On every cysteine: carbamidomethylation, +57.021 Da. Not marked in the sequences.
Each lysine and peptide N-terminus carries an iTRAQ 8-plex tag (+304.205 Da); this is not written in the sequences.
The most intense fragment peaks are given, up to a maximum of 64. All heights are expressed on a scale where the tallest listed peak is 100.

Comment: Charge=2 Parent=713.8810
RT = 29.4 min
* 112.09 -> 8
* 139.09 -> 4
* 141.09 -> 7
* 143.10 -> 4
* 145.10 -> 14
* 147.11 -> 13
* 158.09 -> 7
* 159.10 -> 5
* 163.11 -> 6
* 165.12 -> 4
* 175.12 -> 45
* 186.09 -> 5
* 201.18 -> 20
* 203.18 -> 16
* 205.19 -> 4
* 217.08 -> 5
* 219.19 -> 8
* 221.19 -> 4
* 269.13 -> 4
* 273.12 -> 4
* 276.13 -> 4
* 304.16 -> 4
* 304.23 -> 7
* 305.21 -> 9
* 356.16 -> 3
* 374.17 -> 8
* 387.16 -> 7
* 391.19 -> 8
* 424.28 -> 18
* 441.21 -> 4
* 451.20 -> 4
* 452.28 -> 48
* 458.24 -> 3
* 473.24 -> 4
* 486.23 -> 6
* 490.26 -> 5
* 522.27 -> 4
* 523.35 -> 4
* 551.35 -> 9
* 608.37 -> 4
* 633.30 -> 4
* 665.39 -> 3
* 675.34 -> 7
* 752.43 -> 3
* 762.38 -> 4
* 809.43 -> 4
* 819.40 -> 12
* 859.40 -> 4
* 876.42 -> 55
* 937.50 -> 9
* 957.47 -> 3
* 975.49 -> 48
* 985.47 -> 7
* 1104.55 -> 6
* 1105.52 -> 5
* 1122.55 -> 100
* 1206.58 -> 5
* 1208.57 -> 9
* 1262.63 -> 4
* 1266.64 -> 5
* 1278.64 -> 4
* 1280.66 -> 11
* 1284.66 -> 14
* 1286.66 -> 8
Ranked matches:
- FVGGSGQVSER | 0.99
Modifications: only the fixed ones; Formula: C54[13C]7H99N18[15N]O20; Calculated mass: 1425.7519 Da; Error: -3.1 ppm; Intensity explained: 51%; Bonds covered: 10 of 10; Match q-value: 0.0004; Observed mass: 1425.747 Da
Assigned peaks: [(175.12, "y1"), (304.16, "y2"), (391.19, "y3"), (490.26, "y4"), (675.34, "y6"), (762.38, "y7"), (819.40, "y8"), (876.42, "y9"), (975.49, "y10"), (452.28, "b1"), (551.35, "b2"), (608.37, "b3"), (665.39, "b4"), (752.43, "b5"), (809.43, "b6"), (937.50, "b7"), (158.09, "y1-NH3"), (374.17, "y3-NH3"), (473.24, "y4-NH3"), (859.40, "y9-NH3"), (957.47, "y10-H2O"), (424.28, "a1"), (523.35, "a2"), (186.09, "internal GQ"), (217.08, "internal SE"), (273.12, "internal SGQ"), (112.09, "Imm-R-NH3"), (305.21, "cleaved tag")]

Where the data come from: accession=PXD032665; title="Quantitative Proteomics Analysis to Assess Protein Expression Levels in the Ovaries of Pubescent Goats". The origin of the sample is Capra hircus. Sample details: strain: Anhui white goat; material: ovary; itraq mix: prepubertal and pubertal ovaries. The peptides come from proteins digested with trypsin. MS/MS acquired on Q Exactive HF.